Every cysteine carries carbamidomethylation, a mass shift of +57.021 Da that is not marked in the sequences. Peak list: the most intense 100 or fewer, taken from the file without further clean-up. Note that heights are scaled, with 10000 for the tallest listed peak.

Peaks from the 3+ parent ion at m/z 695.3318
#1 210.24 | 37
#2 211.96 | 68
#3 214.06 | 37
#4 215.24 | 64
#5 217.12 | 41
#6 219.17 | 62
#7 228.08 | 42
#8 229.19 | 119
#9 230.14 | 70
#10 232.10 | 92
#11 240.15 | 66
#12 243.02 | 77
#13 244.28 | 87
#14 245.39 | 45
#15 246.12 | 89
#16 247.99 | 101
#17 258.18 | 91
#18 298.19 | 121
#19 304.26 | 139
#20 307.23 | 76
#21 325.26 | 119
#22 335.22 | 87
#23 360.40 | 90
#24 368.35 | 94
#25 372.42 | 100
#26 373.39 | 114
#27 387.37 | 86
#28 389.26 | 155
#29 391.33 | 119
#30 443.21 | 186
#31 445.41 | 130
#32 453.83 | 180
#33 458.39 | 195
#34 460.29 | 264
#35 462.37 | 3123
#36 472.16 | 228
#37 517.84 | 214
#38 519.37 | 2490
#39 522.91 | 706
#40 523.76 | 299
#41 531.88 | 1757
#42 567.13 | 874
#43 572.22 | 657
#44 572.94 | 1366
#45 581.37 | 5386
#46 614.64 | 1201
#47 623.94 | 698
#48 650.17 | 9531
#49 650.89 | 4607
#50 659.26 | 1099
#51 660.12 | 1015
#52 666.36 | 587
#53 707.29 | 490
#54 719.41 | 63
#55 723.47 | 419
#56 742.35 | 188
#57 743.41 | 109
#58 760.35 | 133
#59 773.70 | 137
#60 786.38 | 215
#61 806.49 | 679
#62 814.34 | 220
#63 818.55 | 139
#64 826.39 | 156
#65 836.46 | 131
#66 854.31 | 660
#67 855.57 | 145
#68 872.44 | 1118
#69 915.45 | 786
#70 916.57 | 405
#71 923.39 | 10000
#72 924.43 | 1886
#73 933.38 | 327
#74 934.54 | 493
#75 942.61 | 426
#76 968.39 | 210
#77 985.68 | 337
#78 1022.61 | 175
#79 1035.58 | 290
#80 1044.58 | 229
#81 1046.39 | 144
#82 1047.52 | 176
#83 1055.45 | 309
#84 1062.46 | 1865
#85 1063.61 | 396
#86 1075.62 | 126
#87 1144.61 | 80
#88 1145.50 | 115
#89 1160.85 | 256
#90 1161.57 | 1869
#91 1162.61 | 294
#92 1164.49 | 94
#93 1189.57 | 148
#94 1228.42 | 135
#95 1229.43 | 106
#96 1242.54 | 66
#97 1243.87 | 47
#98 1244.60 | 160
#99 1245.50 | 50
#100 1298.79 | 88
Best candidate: DIDKNTVEFVPNFDDTSK (highly likely)
PTMs: none | Formula: C91H138N22O34 | Calculated mass: 2082.9746 Da | Precursor mass error: -0.5 ppm | Share of listed intensity explained: 60% | Backbone bonds with an ion: 5 of 17 | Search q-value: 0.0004 | Source protein: DNA topoisomerase 4 subunit A (parC, Q45066) | Species: Bacillus subtilis | Measured neutral mass: 2082.974 Da
Fragment assignments: y8^2 at 462.37, b4 at 472.16, b9-H2O^2 at 522.91, b9^2 at 531.88, b10^2 at 581.37, y11^2 at 650.17, a6 at 659.26, b7 at 786.38, b8 at 915.45, b8 M+1 at 916.57, y8 at 923.39, y8 M+1 at 924.43, b9-H2O at 1044.58, b9 at 1062.46, b9 M+1 at 1063.61, b10 at 1161.57, b10 M+1 at 1162.61

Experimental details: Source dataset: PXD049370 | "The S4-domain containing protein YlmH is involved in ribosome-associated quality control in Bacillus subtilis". Sample species: Bacillus subtilis subsp. subtilis str. 168. Conditions of this sample: strain: 168; material: cells; medium: LB; extract: anti-FLAG affinity pull-down, in-gel tryptic digest. The protease used was trypsin. Run on Q Exactive Plus. MS2 resolution: low (0.5 m/z tolerance).